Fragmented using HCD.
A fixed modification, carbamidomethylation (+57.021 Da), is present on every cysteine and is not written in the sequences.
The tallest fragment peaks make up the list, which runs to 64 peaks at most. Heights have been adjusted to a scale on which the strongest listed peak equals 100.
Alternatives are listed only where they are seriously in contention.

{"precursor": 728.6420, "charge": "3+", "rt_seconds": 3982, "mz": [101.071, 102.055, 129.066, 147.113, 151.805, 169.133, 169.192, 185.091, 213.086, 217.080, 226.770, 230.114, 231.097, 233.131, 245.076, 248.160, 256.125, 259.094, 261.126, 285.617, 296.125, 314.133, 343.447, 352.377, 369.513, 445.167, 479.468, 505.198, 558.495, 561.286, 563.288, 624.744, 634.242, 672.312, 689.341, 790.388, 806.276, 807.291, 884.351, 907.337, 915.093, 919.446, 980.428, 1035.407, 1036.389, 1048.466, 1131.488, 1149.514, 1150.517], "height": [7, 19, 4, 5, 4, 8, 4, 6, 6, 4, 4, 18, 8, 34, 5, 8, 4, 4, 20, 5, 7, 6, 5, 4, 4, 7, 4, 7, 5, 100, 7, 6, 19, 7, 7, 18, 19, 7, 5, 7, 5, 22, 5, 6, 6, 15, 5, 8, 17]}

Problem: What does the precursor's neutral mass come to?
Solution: From (m/z − 1.00728) × 3 we get 2182.904 Da.

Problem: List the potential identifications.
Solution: M[Oxidation]LDEEGDTQTEETQPSETK, high

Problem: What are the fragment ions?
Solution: 101.071 [immonium Q]; 102.055 [immonium E]; 147.113 [y1]; 185.091 [int. PS]; 213.086 [int. TE-H2O]; 217.080 [int. DT]; 230.114 [int. TQ]; 231.097 [int. TE]; 233.131 [a2]; 245.076 [int. DE]; 248.160 [y2]; 259.094 [int. EE]; 261.126 [b2]; 296.125 [int. PSE-H2O]; 314.133 [int. PSE]; 505.198 [b4]; 561.286 [y5]; 634.242 [b5]; 672.312 [y6-NH3]; 689.341 [y6]; 790.388 [y7]; 806.276 [b7]; 907.337 [b8]; 919.446 [y8]; 1035.407 [b9]; 1048.466 [y9]; 1149.514 [y10]

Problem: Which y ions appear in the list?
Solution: y1, y2, y5, y6, y7, y8, y9 and y10.

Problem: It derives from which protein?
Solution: Eukaryotic translation initiation factor 2 subunit 2 (EIF2S2, P20042), residues 24 to 42.

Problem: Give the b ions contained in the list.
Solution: b2, b4, b5, b7, b8 and b9.